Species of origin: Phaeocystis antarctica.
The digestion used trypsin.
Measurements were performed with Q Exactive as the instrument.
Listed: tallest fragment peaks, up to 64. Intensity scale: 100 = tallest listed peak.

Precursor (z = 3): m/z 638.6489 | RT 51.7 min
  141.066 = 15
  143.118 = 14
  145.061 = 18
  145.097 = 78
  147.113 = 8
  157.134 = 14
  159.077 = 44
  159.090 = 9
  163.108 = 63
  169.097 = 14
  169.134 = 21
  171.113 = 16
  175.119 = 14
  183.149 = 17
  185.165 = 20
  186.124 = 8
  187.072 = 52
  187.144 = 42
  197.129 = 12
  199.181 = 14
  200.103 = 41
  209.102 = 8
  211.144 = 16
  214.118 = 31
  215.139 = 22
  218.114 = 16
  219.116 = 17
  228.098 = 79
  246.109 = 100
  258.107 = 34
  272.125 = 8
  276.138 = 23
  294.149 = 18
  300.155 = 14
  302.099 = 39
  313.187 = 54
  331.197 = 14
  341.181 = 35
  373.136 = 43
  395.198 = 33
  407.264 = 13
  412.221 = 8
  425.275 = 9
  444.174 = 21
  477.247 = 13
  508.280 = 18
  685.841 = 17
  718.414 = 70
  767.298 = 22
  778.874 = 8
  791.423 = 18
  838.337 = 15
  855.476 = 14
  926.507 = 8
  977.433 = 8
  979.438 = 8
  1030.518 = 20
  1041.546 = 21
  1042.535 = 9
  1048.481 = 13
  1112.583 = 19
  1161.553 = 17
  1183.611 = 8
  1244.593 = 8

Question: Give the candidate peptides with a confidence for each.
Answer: SGTLADADAADAHPIITM(ox)K
Probability: 0.99
Close rivals: none found

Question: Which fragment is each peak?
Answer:
- 145.06: b2
- 147.11: y1
- 218.11: a3
- 228.10: b3-H2O
- 246.11: b3
- 258.11: internal ADA
- 276.14: y2-H2O
- 294.15: y2
- 300.16: internal LAD
- 302.10: internal DAD
- 331.20: y3-CH4SO
- 341.18: b4-H2O
- 373.14: internal ADAD
- 395.20: y3
- 412.22: b5-H2O
- 425.28: internal PIIT
- 508.28: y4
- 718.41: y6
- 855.48: y7
- 926.51: y8
- 1041.55: y9
- 1112.58: y10
- 1183.61: y11